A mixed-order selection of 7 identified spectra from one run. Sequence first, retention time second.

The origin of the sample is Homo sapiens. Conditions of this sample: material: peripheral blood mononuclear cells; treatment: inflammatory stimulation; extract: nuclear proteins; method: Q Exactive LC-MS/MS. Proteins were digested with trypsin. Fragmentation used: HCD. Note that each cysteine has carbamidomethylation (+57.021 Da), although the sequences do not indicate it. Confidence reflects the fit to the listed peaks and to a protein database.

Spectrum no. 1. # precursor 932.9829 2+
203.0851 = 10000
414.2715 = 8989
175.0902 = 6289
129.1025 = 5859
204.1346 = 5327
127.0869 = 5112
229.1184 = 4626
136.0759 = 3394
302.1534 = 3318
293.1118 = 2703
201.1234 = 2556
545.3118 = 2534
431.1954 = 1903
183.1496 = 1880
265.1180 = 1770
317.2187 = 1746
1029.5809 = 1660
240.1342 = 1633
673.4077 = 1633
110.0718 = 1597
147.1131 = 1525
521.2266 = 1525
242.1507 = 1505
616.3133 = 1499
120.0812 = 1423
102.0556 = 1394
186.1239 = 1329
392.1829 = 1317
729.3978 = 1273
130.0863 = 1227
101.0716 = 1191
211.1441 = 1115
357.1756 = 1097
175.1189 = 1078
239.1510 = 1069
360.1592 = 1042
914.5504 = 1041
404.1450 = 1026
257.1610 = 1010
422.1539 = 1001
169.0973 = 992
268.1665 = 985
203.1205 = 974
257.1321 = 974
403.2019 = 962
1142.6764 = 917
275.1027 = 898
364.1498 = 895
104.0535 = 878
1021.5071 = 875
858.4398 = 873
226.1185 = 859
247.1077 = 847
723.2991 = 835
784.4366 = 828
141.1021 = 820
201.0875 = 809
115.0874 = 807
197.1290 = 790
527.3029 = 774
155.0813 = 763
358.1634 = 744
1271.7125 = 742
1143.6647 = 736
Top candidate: AMVEYEIDLQKMPLGK (confident, 99%)
Peak identities: 101.0716 [Q immonium]; 102.0556 [E immonium]; 104.0535 [M immonium]; 129.1025 [y1-H2O]; 130.0863 [y1-NH3]; 136.0759 [Y immonium]; 147.1131 [y1]; 175.0902 [a2]; 183.1496 [internal PL-CO]; 186.1239 [y2-H2O]; 201.1234 [internal VE-CO]; 203.0851 [b2]; 204.1346 [y2]; 211.1441 [internal PL]; 229.1184 [internal VE]; 242.1507 [internal LQ]; 257.1610 [internal QK]; 265.1180 [internal EY-CO]; 268.1665 [internal PLG]; 275.1027 [internal EY-H2O]; 293.1118 [internal EY]; 302.1534 [b3]; 317.2187 [y3]; 357.1756 [internal DLQ]; 358.1634 [internal EID]; 360.1592 [internal MVE]; 392.1829 [internal VEY]; 403.2019 [a4]; 404.1450 [internal EYE-H2O]; 414.2715 [y4]; 422.1539 [internal EYE]; 431.1954 [b4]; 521.2266 [internal VEYE]; 545.3118 [y5]; 673.4077 [y6]; 723.2991 [b6]; 784.4366 [y7-NH3]; 914.5504 [y8]; 1029.5809 [y9]; 1271.7125 [y11]
Eluted at 142.4 min

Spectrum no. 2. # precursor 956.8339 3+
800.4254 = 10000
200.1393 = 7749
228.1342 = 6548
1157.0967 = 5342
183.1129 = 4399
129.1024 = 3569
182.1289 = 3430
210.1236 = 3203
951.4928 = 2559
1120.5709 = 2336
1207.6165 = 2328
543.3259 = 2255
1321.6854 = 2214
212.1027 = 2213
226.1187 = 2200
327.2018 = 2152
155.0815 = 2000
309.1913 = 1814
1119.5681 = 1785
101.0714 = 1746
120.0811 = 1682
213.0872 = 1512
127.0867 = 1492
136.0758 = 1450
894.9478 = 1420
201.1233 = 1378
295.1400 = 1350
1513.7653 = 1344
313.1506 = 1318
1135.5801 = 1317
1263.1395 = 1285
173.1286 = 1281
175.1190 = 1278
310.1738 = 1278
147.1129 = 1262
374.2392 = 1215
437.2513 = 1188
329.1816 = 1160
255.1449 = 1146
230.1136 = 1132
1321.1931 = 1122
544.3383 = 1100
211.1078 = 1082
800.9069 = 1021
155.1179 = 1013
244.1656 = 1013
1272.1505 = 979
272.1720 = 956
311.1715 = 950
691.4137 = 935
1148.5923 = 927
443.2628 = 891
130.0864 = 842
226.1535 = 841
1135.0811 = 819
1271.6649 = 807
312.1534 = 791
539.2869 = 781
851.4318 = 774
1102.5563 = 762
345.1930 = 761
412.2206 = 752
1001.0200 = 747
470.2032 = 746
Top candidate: QVVQTPNTVLSTPFRTPSN[+0.9840]GAEGLTPR (confident, 99%)
Peak identities: 101.0714 [a1]; 120.0811 [F immonium]; 173.1286 [internal TV-CO]; 175.1190 [y1]; 183.1129 [internal TV-H2O]; 200.1393 [a2]; 201.1233 [internal TV]; 210.1236 [b2-H2O]; 211.1078 [b2-NH3]; 212.1027 [internal PN]; 228.1342 [b2]; 230.1136 [internal QT]; 255.1449 [y2-NH3]; 272.1720 [y2]; 295.1400 [internal TPN-H2O]; 309.1913 [b3-H2O]; 310.1738 [b3-NH3]; 311.1715 [internal VQT-H2O]; 313.1506 [internal TPN]; 327.2018 [b3]; 329.1816 [internal VQT]; 412.2206 [internal PNTV]; 437.2513 [b4-H2O]; 539.2869 [b5-NH3]; 543.3259 [y5]; 800.4254 [y8]; 800.9069 [y15 2+]; 851.4318 [y16 2+]; 894.9478 [y17 2+]; 951.4928 [y18 2+]; 1001.0200 [y19 2+]; 1148.5923 [y22-NH3 2+]; 1157.0967 [y22 2+]; 1207.6165 [y23 2+]; 1263.1395 [y24-NH3 2+]; 1321.1931 [y25 2+]; 1321.6854 [y25 2+ isotope]
Eluted at 141.7 min

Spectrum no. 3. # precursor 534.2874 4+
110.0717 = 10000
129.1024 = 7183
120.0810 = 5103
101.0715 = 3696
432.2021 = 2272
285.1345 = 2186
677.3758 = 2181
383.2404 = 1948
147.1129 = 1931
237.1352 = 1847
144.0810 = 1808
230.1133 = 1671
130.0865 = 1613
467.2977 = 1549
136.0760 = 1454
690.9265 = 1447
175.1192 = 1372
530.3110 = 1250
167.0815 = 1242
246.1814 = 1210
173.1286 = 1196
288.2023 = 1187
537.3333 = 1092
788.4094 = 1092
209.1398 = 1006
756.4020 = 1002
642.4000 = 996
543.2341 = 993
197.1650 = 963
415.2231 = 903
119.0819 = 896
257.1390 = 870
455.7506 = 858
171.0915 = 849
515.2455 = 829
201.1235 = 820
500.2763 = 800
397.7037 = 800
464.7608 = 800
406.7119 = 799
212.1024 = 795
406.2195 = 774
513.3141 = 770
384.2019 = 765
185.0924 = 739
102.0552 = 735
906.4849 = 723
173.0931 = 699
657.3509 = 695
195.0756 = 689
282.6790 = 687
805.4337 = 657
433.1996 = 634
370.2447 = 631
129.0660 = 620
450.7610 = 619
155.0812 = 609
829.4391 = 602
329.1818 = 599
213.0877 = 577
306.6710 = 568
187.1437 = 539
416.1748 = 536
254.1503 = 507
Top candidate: KIMFHATVATQTQFFHVK (confident, 99%)
Peak identities: 101.0715 [Q immonium]; 110.0717 [H immonium]; 120.0810 [F immonium]; 129.1024 [y1-H2O]; 130.0865 [y1-NH3]; 147.1129 [y1]; 246.1814 [y2]; 329.1818 [b5 2+]; 383.2404 [y3]; 384.2019 [internal FHV]; 406.2195 [b7-H2O 2+]; 406.7119 [b7-NH3 2+]; 415.2231 [b7 2+]; 416.1748 [internal MFH]; 432.2021 [internal FFH]; 455.7506 [b8-H2O 2+]; 464.7608 [b8 2+]; 500.2763 [b9 2+]; 530.3110 [y4]; 657.3509 [b5]; 677.3758 [y5]; 788.4094 [y6-NH3]; 805.4337 [y6]; 829.4391 [b7]; 906.4849 [y7]
Eluted at 78.5 min

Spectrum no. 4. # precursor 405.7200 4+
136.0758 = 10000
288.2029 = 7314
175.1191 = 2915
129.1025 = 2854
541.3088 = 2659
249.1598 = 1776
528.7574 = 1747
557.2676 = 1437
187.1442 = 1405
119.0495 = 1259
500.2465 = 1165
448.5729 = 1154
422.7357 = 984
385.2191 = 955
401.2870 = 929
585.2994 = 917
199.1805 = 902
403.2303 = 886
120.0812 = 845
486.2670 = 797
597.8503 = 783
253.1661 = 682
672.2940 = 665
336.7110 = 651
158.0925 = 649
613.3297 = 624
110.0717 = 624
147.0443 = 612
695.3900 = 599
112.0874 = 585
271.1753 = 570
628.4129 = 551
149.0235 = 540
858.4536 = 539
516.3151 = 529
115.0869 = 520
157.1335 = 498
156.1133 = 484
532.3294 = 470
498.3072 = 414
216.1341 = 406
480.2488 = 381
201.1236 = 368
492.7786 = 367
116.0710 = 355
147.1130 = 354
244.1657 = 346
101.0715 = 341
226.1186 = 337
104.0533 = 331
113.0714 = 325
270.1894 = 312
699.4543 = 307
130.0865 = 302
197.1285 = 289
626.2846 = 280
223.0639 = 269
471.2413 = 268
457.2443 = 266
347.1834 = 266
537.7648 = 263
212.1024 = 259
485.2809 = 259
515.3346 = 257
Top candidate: YIIRDN[+0.9840]GDRIDLR (confident, 99%)
Peak identities: 112.0874 [R-NH3 immonium]; 136.0758 [Y immonium]; 158.0925 [y1-NH3]; 175.1191 [y1]; 249.1598 [a2]; 271.1753 [y2-NH3]; 288.2029 [y2]; 336.7110 [y5 2+]; 385.2191 [y3-H2O]; 403.2303 [y3]; 422.7357 [y7 2+]; 448.5729 [y11 3+]; 471.2413 [y8-H2O 2+]; 480.2488 [y8 2+]; 486.2670 [y12 3+]; 498.3072 [y4-H2O]; 500.2465 [internal IRDN[+0.9840]]; 516.3151 [y4]; 528.7574 [y9-H2O 2+]; 537.7648 [y9 2+]
Eluted at 78.3 min

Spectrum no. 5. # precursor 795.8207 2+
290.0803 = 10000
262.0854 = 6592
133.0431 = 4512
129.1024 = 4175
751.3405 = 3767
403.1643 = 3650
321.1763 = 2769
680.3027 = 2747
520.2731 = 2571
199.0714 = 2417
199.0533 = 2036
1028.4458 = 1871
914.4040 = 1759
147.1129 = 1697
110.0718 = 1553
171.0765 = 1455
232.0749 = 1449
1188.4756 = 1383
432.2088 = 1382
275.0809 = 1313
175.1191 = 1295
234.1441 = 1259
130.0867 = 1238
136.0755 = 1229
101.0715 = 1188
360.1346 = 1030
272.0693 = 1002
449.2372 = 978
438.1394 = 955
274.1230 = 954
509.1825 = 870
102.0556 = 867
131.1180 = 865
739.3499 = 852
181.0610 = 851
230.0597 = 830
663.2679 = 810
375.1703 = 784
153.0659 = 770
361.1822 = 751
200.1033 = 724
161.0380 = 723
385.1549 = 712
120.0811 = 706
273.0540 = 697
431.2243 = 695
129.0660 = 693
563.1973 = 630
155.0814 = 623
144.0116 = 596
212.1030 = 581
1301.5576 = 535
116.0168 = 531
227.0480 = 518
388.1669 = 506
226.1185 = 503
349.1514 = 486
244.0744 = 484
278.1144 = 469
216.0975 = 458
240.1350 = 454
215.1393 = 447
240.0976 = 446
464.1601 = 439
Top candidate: CELCNYACAQSSK (confident, 99%)
Peak identities: 101.0715 [Q immonium]; 102.0556 [E immonium]; 129.1024 [y1-H2O]; 130.0867 [y1-NH3]; 133.0431 [a1]; 136.0755 [Y immonium]; 147.1129 [y1]; 200.1033 [internal AQ]; 216.0975 [internal QS]; 232.0749 [internal AC]; 234.1441 [y2]; 262.0854 [a2]; 272.0693 [b2-H2O]; 274.1230 [internal LC]; 275.0809 [internal CN]; 278.1144 [internal NY]; 290.0803 [b2]; 321.1763 [y3]; 349.1514 [internal NYA]; 360.1346 [internal CAQ]; 375.1703 [a3]; 385.1549 [b3-H2O]; 388.1669 [internal LCN]; 403.1643 [b3]; 431.2243 [y4-H2O]; 432.2088 [y4-NH3]; 449.2372 [y4]; 509.1825 [internal CNYA]; 520.2731 [y5]; 563.1973 [b4]; 680.3027 [y6]; 751.3405 [y7]; 914.4040 [y8]; 1028.4458 [y9]; 1188.4756 [y10]; 1301.5576 [y11]
Eluted at 24.6 min

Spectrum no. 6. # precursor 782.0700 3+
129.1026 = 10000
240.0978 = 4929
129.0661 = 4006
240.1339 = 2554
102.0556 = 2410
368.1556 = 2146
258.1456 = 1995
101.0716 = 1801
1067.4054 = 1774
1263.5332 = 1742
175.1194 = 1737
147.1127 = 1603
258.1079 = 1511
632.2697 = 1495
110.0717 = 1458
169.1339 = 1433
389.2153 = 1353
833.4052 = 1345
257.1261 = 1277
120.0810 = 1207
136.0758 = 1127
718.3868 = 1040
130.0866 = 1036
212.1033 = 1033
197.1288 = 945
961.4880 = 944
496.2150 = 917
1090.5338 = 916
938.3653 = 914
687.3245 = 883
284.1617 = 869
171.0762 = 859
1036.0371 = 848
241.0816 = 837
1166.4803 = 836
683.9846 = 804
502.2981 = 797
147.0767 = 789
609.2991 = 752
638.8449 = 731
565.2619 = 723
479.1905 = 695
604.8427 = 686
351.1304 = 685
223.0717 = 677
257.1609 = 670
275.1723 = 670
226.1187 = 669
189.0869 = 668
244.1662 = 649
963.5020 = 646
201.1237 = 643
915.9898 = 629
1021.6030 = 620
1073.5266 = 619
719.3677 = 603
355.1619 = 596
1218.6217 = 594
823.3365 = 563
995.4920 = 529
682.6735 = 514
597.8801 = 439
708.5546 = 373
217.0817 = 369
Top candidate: EQQQIEKEIKEKDSELNQK (confident, 99%)
Peak identities: 101.0716 [Q immonium]; 102.0556 [a1]; 129.1026 [y1-H2O]; 130.0866 [y1-NH3]; 147.1127 [y1]; 240.0978 [b2-H2O]; 241.0816 [b2-NH3]; 257.1609 [y2-H2O]; 258.1079 [b2]; 258.1456 [y2-NH3]; 275.1723 [y2]; 368.1556 [b3-H2O]; 389.2153 [y3]; 496.2150 [b4-H2O]; 502.2981 [y4]; 609.2991 [b5-H2O]; 718.3868 [y6]; 833.4052 [y7]; 915.9898 [y15 2+]; 961.4880 [y8]; 995.4920 [b8-H2O]; 1073.5266 [y9-NH3]; 1090.5338 [y9]; 1218.6217 [y10]
Eluted at 23.7 min

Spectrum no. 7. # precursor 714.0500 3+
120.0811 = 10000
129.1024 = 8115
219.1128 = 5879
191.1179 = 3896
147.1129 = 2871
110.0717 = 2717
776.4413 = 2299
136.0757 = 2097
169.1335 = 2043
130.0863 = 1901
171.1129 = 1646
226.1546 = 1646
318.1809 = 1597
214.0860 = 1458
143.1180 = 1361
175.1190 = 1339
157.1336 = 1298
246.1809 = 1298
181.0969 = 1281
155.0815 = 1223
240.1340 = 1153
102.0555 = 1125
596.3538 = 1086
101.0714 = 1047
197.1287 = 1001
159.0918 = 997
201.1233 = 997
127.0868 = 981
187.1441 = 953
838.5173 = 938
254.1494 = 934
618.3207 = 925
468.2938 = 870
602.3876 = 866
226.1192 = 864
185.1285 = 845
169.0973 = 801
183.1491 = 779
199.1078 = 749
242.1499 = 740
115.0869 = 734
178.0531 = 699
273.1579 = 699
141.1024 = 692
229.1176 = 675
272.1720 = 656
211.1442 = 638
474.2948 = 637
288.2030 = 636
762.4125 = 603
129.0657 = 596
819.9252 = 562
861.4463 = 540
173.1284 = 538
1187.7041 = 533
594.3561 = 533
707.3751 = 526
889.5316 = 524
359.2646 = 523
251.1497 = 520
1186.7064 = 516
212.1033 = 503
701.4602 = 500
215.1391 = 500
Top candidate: FAVALDSEQNNIHVKDIVK (confident, 99%)
Peak identities: 101.0714 [Q immonium]; 102.0555 [E immonium]; 110.0717 [H immonium]; 120.0811 [F immonium]; 129.1024 [y1-H2O]; 130.0863 [y1-NH3]; 147.1129 [y1]; 191.1179 [a2]; 219.1128 [b2]; 242.1499 [internal AVA]; 246.1809 [y2]; 318.1809 [b3]; 359.2646 [y3]; 474.2948 [y4]; 602.3876 [y5]; 701.4602 [y6]; 762.4125 [y13 2+]; 819.9252 [y14 2+]; 838.5173 [y7]
Eluted at 96.1 min